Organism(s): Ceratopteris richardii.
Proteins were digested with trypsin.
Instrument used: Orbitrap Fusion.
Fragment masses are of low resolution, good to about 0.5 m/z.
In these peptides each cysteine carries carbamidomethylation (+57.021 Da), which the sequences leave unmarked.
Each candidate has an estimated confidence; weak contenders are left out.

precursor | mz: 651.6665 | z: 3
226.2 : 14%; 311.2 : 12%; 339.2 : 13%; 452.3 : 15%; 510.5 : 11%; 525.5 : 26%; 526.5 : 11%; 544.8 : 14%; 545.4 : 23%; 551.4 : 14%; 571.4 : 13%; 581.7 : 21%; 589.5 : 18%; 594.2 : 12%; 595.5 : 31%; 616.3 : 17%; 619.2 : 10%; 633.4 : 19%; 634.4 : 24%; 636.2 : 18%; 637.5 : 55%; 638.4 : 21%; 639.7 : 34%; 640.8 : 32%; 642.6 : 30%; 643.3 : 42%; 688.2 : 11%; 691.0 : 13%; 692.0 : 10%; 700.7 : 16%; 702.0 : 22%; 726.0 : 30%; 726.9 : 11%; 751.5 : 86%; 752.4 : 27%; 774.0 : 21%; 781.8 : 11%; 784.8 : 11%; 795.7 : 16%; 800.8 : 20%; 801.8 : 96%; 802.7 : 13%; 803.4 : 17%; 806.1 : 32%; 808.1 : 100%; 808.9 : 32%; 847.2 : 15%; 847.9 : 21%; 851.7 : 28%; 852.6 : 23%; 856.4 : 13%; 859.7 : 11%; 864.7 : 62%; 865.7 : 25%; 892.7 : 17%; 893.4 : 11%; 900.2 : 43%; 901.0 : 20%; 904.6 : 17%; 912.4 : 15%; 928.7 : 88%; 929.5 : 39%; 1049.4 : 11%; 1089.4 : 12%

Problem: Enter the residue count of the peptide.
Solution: 17 residues.

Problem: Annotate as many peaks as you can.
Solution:
m/z 912.4: y7
m/z 1049.4: y8
m/z 525.5: y8^2+
m/z 637.5: y10^2+
m/z 702.0: y11^2+
m/z 751.5: y12^2+
m/z 808.1: y13^2+
m/z 864.7: y14^2+
m/z 900.2: y15^2+
m/z 928.7: y16^2+
m/z 226.2: b3
m/z 339.2: b4
m/z 452.3: b5
m/z 551.4: b6
m/z 700.7: b13^2+
m/z 774.0: b14^2+

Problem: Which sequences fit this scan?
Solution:
#1 PGALLVESHHDNEFFLK (very high, 99%)

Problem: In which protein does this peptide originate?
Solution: Lipoxygenase (KP509_38G012900, A0A8T2Q1X5), residues 162 to 178; the same sequence is also encoded elsewhere (other genes: 1).

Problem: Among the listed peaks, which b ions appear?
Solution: b3, b4, b5, b6, b13 and b14.

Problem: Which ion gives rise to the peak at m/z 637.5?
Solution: Assignment for m/z 637.5: y10^2+, i.e. the last 10 residues (SHHDNEFFLK), charge 2+.

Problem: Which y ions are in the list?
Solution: y7, y8, y10, y11, y12, y13, y14, y15 and y16.